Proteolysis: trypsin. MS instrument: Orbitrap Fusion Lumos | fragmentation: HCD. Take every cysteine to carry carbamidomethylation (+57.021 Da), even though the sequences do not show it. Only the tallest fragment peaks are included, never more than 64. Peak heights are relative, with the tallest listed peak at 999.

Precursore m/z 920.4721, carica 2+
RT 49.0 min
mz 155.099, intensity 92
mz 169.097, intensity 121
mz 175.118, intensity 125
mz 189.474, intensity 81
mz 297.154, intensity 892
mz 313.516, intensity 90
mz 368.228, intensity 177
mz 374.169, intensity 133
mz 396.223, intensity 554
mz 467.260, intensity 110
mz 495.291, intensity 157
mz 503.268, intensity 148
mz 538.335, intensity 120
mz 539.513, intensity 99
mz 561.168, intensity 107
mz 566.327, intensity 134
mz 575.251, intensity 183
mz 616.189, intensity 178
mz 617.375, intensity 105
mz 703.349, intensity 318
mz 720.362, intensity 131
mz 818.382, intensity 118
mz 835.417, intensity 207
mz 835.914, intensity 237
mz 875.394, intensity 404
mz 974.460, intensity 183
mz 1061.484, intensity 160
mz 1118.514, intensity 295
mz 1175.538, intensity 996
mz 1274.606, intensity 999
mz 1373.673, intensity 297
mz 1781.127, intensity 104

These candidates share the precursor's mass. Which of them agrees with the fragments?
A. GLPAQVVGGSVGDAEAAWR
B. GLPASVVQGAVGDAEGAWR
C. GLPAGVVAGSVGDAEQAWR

Answer: A

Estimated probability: 99%
What each peak is:
169.097 → int(PA)
175.118 → y1
297.154 → int(PAQ)
396.223 → int(PAQV)
467.260 → b5
495.291 → int(PAQVV)
503.268 → y4
538.335 → a6
566.327 → b6
703.349 → y6
818.382 → y7
835.417 → y17^2
835.914 → y17^2 isotope
875.394 → y8
974.460 → y9
1061.484 → y10
1118.514 → y11
1175.538 → y12
1274.606 → y13
1373.673 → y14